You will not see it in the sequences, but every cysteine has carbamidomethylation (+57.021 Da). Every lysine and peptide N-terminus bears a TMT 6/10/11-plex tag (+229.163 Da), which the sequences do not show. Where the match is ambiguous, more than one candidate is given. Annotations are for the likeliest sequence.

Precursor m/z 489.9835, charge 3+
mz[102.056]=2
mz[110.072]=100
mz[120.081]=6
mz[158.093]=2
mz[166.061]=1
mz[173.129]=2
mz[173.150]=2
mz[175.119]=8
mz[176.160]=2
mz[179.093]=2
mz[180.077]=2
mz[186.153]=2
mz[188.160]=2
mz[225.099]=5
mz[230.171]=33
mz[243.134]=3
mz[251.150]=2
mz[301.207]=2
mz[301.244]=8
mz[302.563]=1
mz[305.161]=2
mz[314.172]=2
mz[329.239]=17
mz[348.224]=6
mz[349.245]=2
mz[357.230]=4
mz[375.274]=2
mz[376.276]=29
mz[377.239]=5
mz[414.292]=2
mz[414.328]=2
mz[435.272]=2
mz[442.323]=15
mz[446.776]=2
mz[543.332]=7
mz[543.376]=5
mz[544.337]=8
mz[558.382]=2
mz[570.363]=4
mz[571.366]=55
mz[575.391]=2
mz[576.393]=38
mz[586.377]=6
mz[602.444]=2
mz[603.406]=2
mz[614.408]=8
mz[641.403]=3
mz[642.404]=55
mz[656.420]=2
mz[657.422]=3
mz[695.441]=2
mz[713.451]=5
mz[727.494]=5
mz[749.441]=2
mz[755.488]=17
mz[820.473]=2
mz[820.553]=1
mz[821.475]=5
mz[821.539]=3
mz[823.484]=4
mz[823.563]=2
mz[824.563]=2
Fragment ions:
y1	376.276
y3	576.393
y4	713.451
y4^2	357.230
b1	329.239
b2	442.323
b3	571.366
b4	642.404
b5	755.488
b6^2	446.776
y3-H2O	558.382
y4-H2O	695.441
y4-H2O^2	348.224
a1	301.244
a2	414.328
a3	543.376
a4	614.408
a5	727.494
internal-HS	225.099
internal-LE	243.134
internal-LH	251.150
internal-LEA	314.172
immonium E	102.056
immonium H	110.072
whole tag	230.171
First choice: VLEALHSIK
Match confidence: almost certain, 99%
Modifications: only the fixed ones; Chemical formula: C62[13C]8H120N14[15N]2O17; Precursor error: +4.1 ppm; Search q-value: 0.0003; Species: Mus musculus; Precursor neutral mass: 1466.929 Da; Order not fixed by the main ion series: S7-I8

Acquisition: Derived from Mus musculus. Experimental condition: material: skeletal muscle. Enzyme: trypsin. Instrument | Q Exactive HF.